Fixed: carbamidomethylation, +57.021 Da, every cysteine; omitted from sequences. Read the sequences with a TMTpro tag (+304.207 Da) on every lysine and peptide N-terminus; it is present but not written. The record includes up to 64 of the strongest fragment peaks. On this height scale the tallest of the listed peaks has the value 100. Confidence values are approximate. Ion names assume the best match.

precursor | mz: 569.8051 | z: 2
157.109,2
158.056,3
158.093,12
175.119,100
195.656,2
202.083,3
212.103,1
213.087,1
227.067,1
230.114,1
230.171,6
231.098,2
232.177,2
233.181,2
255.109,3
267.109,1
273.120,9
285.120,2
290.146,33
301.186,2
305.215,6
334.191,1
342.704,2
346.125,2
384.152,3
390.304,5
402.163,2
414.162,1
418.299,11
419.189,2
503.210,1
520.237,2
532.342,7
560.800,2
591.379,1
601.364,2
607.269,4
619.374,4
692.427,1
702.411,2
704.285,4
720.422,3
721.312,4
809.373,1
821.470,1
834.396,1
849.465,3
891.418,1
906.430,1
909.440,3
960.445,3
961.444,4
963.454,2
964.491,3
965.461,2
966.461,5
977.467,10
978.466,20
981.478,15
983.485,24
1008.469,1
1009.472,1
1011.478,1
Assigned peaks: 157.109 (y1-H2O) | 158.093 (y1-NH3) | 175.119 (y1) | 202.083 (internal NS) | 213.087 (internal TE-H2O) | 231.098 (internal TE) | 273.120 (y2-NH3) | 290.146 (y2) | 305.215 (intact tag) | 346.125 (internal TED) | 390.304 (a1) | 402.163 (y3-NH3) | 418.299 (b1) | 419.189 (y3) | 503.210 (y4-NH3) | 520.237 (y4) | 532.342 (b2) | 560.800 (p-H2O^2) | 591.379 (a3) | 601.364 (b3-H2O) | 607.269 (y5) | 619.374 (b3) | 692.427 (a4) | 702.411 (b4-H2O) | 704.285 (y6-NH3) | 720.422 (b4) | 721.312 (y6) | 821.470 (a5) | 849.465 (b5) | 964.491 (b6)
Plausible peptides: {"INSTEDR": "near certain, 99%"}
Calculated mass: 1137.5951 Da
Precursor error: +0.5 ppm
Explained intensity: 64%
Backbone bonds with an ion: 6 of 6
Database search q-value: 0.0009
From protein: Glucose-6-phosphate isomerase (Gpi, Q6P6V0)
Organism: Rattus norvegicus

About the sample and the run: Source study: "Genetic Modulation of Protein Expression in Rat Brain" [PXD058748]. The sample is from Rattus norvegicus. Recorded for this sample: material: whole brain. The protease here was trypsin. Precursors were fragmented using HCD; instrument: Orbitrap Fusion.